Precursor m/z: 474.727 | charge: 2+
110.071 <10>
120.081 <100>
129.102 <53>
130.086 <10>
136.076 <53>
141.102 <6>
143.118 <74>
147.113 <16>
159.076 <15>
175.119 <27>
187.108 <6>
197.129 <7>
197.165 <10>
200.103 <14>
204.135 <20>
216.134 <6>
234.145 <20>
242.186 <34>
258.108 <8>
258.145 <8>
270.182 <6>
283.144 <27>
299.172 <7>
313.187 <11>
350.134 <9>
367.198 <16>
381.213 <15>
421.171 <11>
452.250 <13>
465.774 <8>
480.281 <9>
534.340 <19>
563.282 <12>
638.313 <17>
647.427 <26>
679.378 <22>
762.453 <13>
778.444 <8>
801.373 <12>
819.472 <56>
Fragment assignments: y1 (147.11) | y2 (234.15) | y3 (381.21) | y4 (452.25) | y5 (638.31) | y6 (801.37) | y1-H2O (129.10) | y1-NH3 (130.09) | y2-H2O (216.13) | a2 (283.14) | int YE[Carbamidomethyl]A (421.17) | immonium F (120.08) | immonium Y (136.08)
Leading candidate: FYE[Carbamidomethyl]AFSK, 55%; else FYEQFSK, 25%; else [Carbamidomethyl]-FYEAFSK, 10%
Observed mass: 947.439 Da

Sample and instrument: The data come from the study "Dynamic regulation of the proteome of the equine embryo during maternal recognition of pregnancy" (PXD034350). Sample from Equus caballus. Conditions of this sample: material: embryo (conceptus). Digested with trypsin. Tandem mass spectra were obtained on Q Exactive HF by means of HCD fragmentation.